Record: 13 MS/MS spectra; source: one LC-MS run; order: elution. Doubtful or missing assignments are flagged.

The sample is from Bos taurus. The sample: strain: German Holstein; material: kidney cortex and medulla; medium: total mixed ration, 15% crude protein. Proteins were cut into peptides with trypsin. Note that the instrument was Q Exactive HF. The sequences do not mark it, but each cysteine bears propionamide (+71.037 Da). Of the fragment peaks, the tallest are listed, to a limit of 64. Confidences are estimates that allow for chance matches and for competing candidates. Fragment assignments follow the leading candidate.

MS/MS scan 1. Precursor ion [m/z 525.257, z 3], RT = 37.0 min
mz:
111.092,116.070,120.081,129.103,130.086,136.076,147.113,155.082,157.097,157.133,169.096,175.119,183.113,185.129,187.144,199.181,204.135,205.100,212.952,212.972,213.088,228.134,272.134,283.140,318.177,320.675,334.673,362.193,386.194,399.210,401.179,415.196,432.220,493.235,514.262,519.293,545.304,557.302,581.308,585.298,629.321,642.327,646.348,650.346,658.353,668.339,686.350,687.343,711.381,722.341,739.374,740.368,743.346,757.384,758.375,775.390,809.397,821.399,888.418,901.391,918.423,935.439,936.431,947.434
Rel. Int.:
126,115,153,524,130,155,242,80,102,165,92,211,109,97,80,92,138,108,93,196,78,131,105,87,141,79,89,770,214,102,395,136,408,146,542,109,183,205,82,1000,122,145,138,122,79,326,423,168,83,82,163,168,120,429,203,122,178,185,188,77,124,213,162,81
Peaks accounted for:
mz,ion
147.11,y1
204.14,y2
318.18,y3
432.22,y4
545.30,y5
646.35,y6
757.38,y7
888.42,y8
272.13,b2
401.18,b3
514.26,b4
585.30,b5
686.35,b6
129.10,y1-H2O
130.09,y1-NH3
415.20,y4-NH3
629.32,y6-NH3
739.37,y7-H2O
668.34,b6-H2O
334.67,b6-H2O^2
557.30,a5
658.35,a6
157.13,int IA-CO
185.13,int IA
213.09,int E(-h2o)T
228.13,int IN
Leading candidate: RDEIATME(-h2o)TINNGK (prob. 0.80); or RDEIATMET(-h2o)INNGK (prob. 0.10)

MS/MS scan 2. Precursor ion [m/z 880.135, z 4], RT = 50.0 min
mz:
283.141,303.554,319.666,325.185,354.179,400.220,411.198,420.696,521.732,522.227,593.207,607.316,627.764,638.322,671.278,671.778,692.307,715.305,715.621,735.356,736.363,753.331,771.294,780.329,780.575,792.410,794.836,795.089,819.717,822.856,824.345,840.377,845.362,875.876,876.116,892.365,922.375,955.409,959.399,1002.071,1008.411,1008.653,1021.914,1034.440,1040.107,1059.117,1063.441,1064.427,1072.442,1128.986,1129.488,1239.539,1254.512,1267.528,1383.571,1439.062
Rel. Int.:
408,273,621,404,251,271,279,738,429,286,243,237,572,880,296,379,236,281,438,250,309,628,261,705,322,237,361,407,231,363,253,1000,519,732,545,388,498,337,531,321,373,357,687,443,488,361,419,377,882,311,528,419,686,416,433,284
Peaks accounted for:
mz,ion
638.32,y5
319.67,y5^2
840.38,y7
420.70,y7^2
955.41,y8
521.73,y9^2
1254.51,y11
627.76,y11^2
671.28,y12^2
780.33,y14^2
892.37,y16^2
1021.91,y19^2
1072.44,y20^2
715.31,y20^3
1128.99,y21^2
1267.53,y24^2
845.36,y24^3
922.38,y26^3
1040.11,y29^3
1059.12,y30^3
822.86,y31^4
400.22,b4
735.36,y6-H2O
1063.44,y20-H2O^2
325.19,b3-H2O
607.32,b6-H2O
736.36,b7-NH3
792.41,b8-H2O
875.88,precursor-NH3^4
283.14,int GPQ
354.18,int PQQ
411.20,int GPQQ
671.78,y12^2 iso1
1129.49,y21^2 iso1
Leading candidate: QTLGPQQGCGGYLTGSDHSFASPDSDSN(deam)GRYDK (prob. 0.90)
Explained intensity: 67% | Backbone bonds with an ion: 16 of 32

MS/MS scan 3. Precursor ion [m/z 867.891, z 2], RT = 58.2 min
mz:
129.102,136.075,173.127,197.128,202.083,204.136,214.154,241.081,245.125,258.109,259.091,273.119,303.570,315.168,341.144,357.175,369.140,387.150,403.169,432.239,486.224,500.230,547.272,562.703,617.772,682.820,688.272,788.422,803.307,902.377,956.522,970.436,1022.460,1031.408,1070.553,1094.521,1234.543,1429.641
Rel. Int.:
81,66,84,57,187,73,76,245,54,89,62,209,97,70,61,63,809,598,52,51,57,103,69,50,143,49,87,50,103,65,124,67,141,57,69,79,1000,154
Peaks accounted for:
mz,ion
204.14,y2
432.24,y4
547.27,y5
1022.46,y9
1234.54,y11
617.77,y11^2
259.09,b2
387.15,b3
500.23,b4
129.10,y1-H2O
315.17,y3-H2O
241.08,b2-H2O
369.14,b3-H2O
258.11,int EQ
688.27,int PDGMCI
Leading candidate: EEQIPDGMCIDVEGK isolated at M+1 (prob. 0.99)
Explained intensity: 65% | Backbone bonds with an ion: 7 of 14

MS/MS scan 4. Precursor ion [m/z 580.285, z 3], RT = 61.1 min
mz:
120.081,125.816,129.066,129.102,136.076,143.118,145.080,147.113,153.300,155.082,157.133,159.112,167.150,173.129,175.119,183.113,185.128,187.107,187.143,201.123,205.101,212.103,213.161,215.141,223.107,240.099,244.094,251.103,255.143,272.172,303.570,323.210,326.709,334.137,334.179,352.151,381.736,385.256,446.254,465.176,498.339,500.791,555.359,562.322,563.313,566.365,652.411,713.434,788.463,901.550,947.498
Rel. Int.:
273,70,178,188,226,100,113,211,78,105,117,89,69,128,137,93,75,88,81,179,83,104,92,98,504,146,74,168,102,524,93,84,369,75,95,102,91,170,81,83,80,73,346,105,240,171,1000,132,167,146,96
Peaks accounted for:
mz,ion
175.12,y1
272.17,y2
385.26,y3
498.34,y4
555.36,y5
652.41,y6
326.71,y6^2
251.10,b2
352.15,b3
255.14,y2-NH3
334.14,b3-H2O
465.18,b4-H2O
223.11,a2
155.08,int PG
244.09,int DQ
136.08,imm. Y
Leading candidate: SYTMMGTADQPGLIPR isolated at M+1 (prob. 0.99)
Explained intensity: 49% | Backbone bonds with an ion: 8 of 15

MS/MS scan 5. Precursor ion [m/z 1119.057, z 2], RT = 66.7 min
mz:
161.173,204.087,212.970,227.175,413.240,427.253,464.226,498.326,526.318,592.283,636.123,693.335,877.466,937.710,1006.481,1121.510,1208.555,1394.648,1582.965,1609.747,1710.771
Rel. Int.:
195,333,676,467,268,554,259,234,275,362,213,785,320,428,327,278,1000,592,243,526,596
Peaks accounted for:
mz,ion
464.23,y4
592.28,y5
693.34,y6
877.47,y8
1006.48,y9
1121.51,y10
1208.56,y11
1394.65,y13
1609.75,y15
1710.77,y16
227.18,b2
427.25,b4
526.32,b5
498.33,a5
413.24,int LEAV
Leading candidate: LLEAVTSQSVSDEAITQTMGR isolated at M+1 (prob. 0.99)
Explained intensity: 77% | Backbone bonds with an ion: 12 of 20

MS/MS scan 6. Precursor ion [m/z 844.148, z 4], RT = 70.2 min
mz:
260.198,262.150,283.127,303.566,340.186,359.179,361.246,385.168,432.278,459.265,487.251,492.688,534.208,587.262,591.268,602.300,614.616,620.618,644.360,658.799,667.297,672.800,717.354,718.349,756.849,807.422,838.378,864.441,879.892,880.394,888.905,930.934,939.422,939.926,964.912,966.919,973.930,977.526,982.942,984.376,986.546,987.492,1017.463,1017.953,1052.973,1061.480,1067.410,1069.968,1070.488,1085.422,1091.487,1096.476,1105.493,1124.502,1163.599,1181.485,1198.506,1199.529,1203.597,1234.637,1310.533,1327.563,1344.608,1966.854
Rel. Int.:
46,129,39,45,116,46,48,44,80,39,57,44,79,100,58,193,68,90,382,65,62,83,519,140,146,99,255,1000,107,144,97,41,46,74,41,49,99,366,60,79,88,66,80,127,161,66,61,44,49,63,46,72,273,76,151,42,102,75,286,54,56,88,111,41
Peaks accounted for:
mz,ion
260.20,y2
361.25,y3
432.28,y4
644.36,y6
807.42,y7
864.44,y8
977.53,y9
1163.60,y10
1234.64,y11
930.93,y16^2
1124.50,b9
591.27,b10^2
1344.61,b11
672.80,b11^2
756.85,b13^2
838.38,b14^2
888.91,b15^2
939.42,b16^2
982.94,b17^2
1069.97,b18^2
1105.49,b19^2
1198.51,b20^2
1327.56,b11-NH3
879.89,b15-H2O^2
880.39,b15-NH3^2
973.93,b17-H2O^2
1096.48,b19-H2O^2
385.17,int PDAT
939.93,b16^2 iso1
Leading candidate: EREEQMLAHGYPAYTTSCAWLGYPDATLK isolated at M+1 (prob. 0.99)
Explained intensity: 56% | Backbone bonds with an ion: 17 of 28

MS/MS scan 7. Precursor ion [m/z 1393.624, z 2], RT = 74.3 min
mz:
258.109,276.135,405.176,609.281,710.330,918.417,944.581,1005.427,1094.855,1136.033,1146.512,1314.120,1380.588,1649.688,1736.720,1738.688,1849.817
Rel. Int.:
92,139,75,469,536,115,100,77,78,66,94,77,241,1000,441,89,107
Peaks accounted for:
mz,ion
609.28,y4
710.33,y5
1380.59,y11
1649.69,y14
1736.72,y15
1849.82,y16
918.42,b8-H2O
258.11,int QE
276.14,int FQ
405.18,int FQE
Leading candidate: ITFQESETLSPGDSFSSFDTPYCR isolated at M+1 (prob. 0.90)
Explained intensity: 85% | Backbone bonds with an ion: 6 of 23

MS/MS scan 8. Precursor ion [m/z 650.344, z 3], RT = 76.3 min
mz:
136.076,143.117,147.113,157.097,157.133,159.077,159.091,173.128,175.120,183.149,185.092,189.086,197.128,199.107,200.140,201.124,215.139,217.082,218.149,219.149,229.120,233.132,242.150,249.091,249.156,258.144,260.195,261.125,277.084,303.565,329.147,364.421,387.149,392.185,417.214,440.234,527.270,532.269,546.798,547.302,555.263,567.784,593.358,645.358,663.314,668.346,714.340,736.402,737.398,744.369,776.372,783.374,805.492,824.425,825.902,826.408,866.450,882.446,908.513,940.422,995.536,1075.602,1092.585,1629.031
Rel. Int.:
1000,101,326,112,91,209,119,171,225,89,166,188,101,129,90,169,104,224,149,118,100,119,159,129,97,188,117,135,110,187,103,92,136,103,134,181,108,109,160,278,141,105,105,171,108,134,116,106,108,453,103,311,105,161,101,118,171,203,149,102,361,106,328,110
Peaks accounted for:
mz,ion
147.11,y1
218.15,y2
593.36,y5
908.51,y8
995.54,y9
1092.59,y10
546.80,y10^2
159.08,b2
258.14,b3
200.14,y2-H2O
201.12,y2-NH3
387.15,int PSSD
136.08,imm. Y
547.30,y10^2 iso1
Leading candidate: SAVFSVTYPSSDIYLVAK isolated at M+2 (prob. 0.90)
Explained intensity: 34% | Backbone bonds with an ion: 8 of 17

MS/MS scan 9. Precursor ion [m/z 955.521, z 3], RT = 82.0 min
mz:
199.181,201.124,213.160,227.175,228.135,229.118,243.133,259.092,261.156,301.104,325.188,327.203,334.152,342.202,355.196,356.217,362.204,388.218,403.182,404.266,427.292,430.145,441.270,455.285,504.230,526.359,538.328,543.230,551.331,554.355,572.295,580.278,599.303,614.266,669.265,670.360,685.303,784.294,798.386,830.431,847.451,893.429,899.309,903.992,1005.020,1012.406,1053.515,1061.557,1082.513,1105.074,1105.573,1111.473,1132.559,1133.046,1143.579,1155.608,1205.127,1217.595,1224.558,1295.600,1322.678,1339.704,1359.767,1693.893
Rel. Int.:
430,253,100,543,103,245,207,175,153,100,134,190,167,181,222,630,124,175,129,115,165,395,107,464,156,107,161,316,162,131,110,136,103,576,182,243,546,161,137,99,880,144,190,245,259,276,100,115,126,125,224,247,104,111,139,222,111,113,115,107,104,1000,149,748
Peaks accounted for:
mz,ion
261.16,y2
362.20,y3
580.28,y5
1143.58,y10
572.30,y10^2
1339.70,y12
670.36,y12^2
1693.89,y16
847.45,y16^2
903.99,y17^2
1005.02,y19^2
1061.56,y20^2
1105.07,y21^2
1155.61,y22^2
1205.13,y23^2
227.18,b2
356.22,b3
455.29,b4
554.36,b5
1322.68,y12-NH3
199.18,a2
427.29,a4
526.36,a5
201.12,int VT
229.12,int EV
243.13,int LE
342.20,int LEV
355.20,int PTGV
403.18,int SISD
441.27,int LEVV
1105.57,y21^2 iso1
Leading candidate: LLEVVTSISDIPTGVPVHLELASMTNK isolated at M+1 (prob. 0.99)
Explained intensity: 59% | Backbone bonds with an ion: 14 of 26

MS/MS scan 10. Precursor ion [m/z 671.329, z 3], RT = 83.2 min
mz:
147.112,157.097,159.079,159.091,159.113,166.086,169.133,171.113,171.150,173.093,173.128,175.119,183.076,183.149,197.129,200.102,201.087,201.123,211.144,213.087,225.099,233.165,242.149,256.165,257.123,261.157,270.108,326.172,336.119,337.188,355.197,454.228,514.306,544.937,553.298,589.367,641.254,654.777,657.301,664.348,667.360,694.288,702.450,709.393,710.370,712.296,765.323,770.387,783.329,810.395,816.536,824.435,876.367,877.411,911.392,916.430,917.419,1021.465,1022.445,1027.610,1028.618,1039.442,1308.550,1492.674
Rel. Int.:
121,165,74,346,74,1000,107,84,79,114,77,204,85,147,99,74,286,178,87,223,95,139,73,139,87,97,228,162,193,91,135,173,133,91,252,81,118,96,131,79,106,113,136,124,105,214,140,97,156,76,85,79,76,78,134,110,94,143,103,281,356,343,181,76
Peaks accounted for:
mz,ion
166.09,y1
336.12,b3
641.25,b6
712.30,b7
783.33,b8
911.39,b9
1039.44,b10
1308.55,b13
1492.67,b15
694.29,b7-H2O
765.32,b8-H2O
242.15,int GLA
256.17,int VVG
270.11,int PDG
454.23,int PDGLA
553.30,int PDGLAV
Leading candidate: YGDFGTAAQQPDGLAVVGVF (prob. 0.90)
Explained intensity: 37% | Backbone bonds with an ion: 9 of 19

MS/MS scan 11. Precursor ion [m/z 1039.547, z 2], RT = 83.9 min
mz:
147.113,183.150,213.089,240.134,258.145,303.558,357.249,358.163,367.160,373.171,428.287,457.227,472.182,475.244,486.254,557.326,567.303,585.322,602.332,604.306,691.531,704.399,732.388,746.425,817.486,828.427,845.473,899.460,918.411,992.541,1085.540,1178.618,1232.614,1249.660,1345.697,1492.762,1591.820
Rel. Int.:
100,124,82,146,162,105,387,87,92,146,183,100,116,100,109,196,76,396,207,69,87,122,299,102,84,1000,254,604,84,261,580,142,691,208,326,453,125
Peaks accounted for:
mz,ion
147.11,y1
357.25,y3
428.29,y4
602.33,y5
828.43,y7
899.46,y8
1085.54,y9
1232.61,y10
1345.70,y11
1492.76,y12
1591.82,y13
258.15,b2
373.17,b3
486.25,b4
585.32,b5
732.39,b6
845.47,b7
992.54,b8
1178.62,b9
1249.66,b10
240.13,b2-H2O
567.30,b5-H2O
557.33,a5
704.40,a6
817.49,a7
358.16,int EDL
457.23,int EDLV
472.18,int APEC
Leading candidate: KEDLVFIFWAPECAPLK isolated at M+1 (prob. 0.99)
Explained intensity: 90% | Backbone bonds with an ion: 13 of 16

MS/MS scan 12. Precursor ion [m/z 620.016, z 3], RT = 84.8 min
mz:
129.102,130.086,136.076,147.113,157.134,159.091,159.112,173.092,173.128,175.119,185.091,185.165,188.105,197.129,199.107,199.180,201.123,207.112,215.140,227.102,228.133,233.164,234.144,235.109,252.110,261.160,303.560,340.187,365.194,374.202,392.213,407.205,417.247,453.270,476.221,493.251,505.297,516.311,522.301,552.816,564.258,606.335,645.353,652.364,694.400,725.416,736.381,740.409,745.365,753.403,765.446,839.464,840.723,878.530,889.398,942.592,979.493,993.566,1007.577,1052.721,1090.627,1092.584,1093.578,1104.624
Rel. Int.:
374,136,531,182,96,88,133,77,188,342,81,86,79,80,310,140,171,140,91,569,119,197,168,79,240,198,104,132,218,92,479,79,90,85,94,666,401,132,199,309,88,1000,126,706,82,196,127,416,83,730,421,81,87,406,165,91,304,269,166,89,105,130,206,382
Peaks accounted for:
mz,ion
147.11,y1
234.14,y2
392.21,y4
505.30,y5
652.36,y6
765.45,y7
878.53,y8
1007.58,y9
1104.62,y10
552.82,y10^2
252.11,b2
365.19,b3
493.25,b4
606.34,b5
753.40,b6
979.49,b8
1092.58,b9
129.10,y1-H2O
130.09,y1-NH3
374.20,y4-H2O
476.22,b4-NH3
736.38,b6-NH3
199.11,int PE-CO
227.10,int PE
233.16,int LF-CO
261.16,int LF
340.19,int PEL
453.27,int PELL
1093.58,b9 iso1
Leading candidate: NHLQLFPELLFLGTSK isolated at M+1 (prob. 0.99)
Explained intensity: 65% | Backbone bonds with an ion: 13 of 15

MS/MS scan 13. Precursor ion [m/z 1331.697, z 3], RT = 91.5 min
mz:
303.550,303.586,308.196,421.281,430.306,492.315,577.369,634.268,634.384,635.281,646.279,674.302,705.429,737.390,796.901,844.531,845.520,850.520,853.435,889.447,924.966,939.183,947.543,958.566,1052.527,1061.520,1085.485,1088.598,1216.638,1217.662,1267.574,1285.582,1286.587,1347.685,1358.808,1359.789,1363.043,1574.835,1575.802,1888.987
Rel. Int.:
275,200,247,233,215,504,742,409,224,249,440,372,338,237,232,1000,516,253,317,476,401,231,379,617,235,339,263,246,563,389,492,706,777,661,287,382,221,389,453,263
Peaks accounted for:
mz,ion
430.31,y4
577.37,y5
844.53,y8
958.57,y9
1216.64,y11
1347.69,y12
1575.80,y14
1888.99,y17
1085.49,b10
1285.58,b12
1267.57,b12-H2O
308.20,int LPP
421.28,int LPPL
492.32,int PPLLA
1286.59,b12 iso1
Leading candidate: LSGQGYCFSASLPPLLAAAAIEALN(deam)IMEENPGIFAVLK isolated at M+2 (prob. 0.55); or LSGQGYCFSASLPPLLAAAAIEALNIMEENPGIFAVLK isolated at M+3 (prob. 0.35)